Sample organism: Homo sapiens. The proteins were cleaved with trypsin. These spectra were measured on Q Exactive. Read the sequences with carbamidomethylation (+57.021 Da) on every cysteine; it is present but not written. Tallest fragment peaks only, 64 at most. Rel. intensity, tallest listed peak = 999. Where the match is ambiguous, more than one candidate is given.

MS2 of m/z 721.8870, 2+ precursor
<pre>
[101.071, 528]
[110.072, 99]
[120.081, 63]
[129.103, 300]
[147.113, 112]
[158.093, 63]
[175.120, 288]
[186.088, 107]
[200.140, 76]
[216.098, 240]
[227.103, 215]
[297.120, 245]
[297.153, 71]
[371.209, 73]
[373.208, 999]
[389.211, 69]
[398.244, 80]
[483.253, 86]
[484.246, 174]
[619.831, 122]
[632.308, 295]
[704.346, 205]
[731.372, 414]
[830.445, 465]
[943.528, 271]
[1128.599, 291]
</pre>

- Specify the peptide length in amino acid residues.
  Number of residues: 13.

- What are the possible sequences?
  VSQGQLVVMQPEK
P(correct): 99%
Alternatives: none

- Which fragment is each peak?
  147.113 y1 +K | 373.208 y3 +PE | 632.308 y5 +MQ | 731.372 y6 +V | 830.445 y7 +V | 943.528 y8 +L | 1128.599 y10 +GQ | 129.103 y1-H2O | 483.253 y4-H2O | 619.831 y11-H2O²⁺ | 297.153 b3-H2O | 158.093 int QG-CO | 186.088 int QG | 216.098 int SQ | 227.103 int PE | 101.071 imm(Q)

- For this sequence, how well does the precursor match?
  Theoretical m/z 721.8872; mass error -0.3 ppm.